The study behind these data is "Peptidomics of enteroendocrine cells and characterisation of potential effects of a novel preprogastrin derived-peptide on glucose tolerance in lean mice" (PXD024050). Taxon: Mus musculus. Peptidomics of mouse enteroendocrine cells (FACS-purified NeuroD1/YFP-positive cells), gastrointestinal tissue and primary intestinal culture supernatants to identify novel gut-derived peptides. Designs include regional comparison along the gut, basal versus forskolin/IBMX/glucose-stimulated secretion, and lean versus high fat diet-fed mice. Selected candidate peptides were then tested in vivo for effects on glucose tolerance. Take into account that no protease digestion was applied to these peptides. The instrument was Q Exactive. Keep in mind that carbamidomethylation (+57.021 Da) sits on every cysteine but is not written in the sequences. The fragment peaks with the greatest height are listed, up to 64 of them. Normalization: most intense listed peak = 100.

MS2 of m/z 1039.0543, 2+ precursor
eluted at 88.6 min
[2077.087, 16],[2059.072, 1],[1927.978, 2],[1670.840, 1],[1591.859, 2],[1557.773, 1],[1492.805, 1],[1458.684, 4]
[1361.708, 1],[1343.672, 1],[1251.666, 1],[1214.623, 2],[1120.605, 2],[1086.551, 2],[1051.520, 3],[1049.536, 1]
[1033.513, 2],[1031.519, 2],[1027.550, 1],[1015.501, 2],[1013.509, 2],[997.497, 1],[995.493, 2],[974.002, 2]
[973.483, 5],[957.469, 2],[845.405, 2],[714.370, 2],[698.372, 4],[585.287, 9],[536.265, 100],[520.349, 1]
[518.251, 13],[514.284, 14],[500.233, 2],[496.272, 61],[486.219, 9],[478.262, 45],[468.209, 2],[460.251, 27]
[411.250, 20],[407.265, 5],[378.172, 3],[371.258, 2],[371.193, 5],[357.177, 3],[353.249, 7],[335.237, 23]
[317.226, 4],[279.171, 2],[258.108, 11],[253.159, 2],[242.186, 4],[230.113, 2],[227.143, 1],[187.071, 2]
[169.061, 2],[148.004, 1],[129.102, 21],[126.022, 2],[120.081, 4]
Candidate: (ac)-SGALDVLQMKEEDVLKFL
Match confidence: high, 90%
Could also be: none
Molecular formula: C93H153N21O30S
Theoretical neutral mass: 2076.0813 Da
Precursor mass error: +6.1 ppm
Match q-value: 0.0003
Protein's organism: Mus musculus
Observed mass: 2076.094 Da
Residues the ladder does not order: S1-G2, K10-D13, F17-L18
Fragment annotation:
[2077.087, 16] (p+),[2059.072, 1] (?),[1927.978, 2] (b(17)-H2O+),[1670.840, 1] (b(15)+),[1591.859, 2] (?),[1557.773, 1] (?),[1492.805, 1] (y(12)+),[1458.684, 4] (b(13)+)
[1361.708, 1] (y(11)-H2O+),[1343.672, 1] (?),[1251.666, 1] (y(10)+),[1214.623, 2] (?),[1120.605, 2] (?),[1086.551, 2] (?),[1051.520, 3] (?),[1049.536, 1] (?)
[1033.513, 2] (?),[1031.519, 2] (?),[1027.550, 1] (?),[1015.501, 2] (?),[1013.509, 2] (?),[997.497, 1] (?),[995.493, 2] (?),[974.002, 2] (?)
[973.483, 5] (?),[957.469, 2] (b(9)+),[845.405, 2] (?),[714.370, 2] (?),[698.372, 4] (b(7)+),[585.287, 9] (b(6)+),[536.265, 100] (?),[520.349, 1] (y(4)+)
[518.251, 13] (?),[514.284, 14] (?),[500.233, 2] (?),[496.272, 61] (?),[486.219, 9] (b(5)+),[478.262, 45] (?),[468.209, 2] (b(5)-H2O+),[460.251, 27] (?)
[411.250, 20] (?),[407.265, 5] (y(3)+),[378.172, 3] (?),[371.258, 2] (?),[371.193, 5] (b(4)+),[357.177, 3] (?),[353.249, 7] (?),[335.237, 23] (?)
[317.226, 4] (?),[279.171, 2] (y(2)+),[258.108, 11] (b(3)+),[253.159, 2] (?),[242.186, 4] (?),[230.113, 2] (a(3)+),[227.143, 1] (?),[187.071, 2] (b(2)+)
[169.061, 2] (b(2)-H2O+),[148.004, 1] (?),[129.102, 21] (?),[126.022, 2] (?),[120.081, 4] (F immonium)